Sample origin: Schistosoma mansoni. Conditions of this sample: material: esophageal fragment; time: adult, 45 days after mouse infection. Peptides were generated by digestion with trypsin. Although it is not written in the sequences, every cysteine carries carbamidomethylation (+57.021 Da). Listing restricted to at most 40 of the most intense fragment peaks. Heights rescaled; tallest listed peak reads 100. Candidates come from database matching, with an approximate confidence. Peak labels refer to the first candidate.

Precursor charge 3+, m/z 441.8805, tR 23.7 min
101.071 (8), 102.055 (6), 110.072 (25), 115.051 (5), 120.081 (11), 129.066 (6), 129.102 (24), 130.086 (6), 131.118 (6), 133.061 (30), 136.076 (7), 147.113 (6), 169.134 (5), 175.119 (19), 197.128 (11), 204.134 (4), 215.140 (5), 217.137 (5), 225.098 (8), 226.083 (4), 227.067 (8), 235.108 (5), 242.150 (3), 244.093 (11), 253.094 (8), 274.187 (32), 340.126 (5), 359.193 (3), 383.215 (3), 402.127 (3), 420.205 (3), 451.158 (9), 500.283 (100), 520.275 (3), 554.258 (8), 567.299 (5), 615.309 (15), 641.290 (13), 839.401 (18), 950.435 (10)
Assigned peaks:
175.119  y1 +R
274.187  y2 +V
500.283  y4 +PE
615.309  y5 +D
839.401  y7 +SH
420.205  y7++
244.093  b2 +DQ
950.435  y8-NH3
226.083  b2-H2O
227.067  b2-NH3
554.258  b5-H2O
225.098  int. SH
242.150  int. QL
253.094  int. HD
340.126  int. SHD
101.071  imm. Q
102.055  imm. E
110.072  imm. H
Putative peptide: DQLQSHDPEVR, 0.99
Formula: C54H86N18O21
Error: -1.4 ppm
Cleavages seen: 6 of 10
Residues the ladder does not order: D1-Q2, L3-Q4, S5-H6, P8-E9